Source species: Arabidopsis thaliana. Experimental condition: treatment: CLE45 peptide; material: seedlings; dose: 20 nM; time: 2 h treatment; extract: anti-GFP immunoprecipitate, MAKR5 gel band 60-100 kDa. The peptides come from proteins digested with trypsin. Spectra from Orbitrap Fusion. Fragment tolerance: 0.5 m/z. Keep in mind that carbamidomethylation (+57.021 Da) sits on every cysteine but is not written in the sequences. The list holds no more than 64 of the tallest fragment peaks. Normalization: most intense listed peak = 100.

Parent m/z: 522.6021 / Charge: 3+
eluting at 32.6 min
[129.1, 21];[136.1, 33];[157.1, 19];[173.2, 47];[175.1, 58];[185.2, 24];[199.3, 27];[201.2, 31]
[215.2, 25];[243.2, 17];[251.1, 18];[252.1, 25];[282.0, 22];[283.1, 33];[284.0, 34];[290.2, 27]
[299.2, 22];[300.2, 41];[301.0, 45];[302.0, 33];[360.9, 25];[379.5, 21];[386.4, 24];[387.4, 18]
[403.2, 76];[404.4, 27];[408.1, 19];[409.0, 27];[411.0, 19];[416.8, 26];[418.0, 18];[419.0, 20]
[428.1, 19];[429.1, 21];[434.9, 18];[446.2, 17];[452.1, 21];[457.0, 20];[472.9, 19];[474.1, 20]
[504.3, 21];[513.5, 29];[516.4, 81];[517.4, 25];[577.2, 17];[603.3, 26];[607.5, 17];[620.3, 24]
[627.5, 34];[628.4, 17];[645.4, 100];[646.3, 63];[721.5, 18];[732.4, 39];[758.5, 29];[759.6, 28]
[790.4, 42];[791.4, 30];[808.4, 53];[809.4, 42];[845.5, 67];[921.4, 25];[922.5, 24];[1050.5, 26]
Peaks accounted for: 175.1 is y1+ +R, 290.2 is y2+ +D, 403.2 is y3+ +L, 516.4 is y4+ +L, 645.4 is y5+ +E, 758.5 is y6+ +L, 845.5 is y7+ +S, 620.3 is b5+, 721.5 is b6+ +T, 808.4 is b7+ +S, 921.4 is b8+ +L, 1050.5 is b9+ +E, 157.1 is y1-H2O+, 603.3 is b5-NH3+, 790.4 is b7-H2O+, 300.2 is a3+, 136.1 is immonium Y, 404.4 is y3+ isotope, 517.4 is y4+ isotope
Candidates:
1) NGRYETSLELLDR, secure
Molecular formula: C66H108N20O24 | Monoisotopic mass: 1564.7845 Da | Share of listed intensity explained: 41% | Bond coverage: 8 of 12 | Observed mass: 1564.784 Da | Order not fixed by the main ion series: N1-E5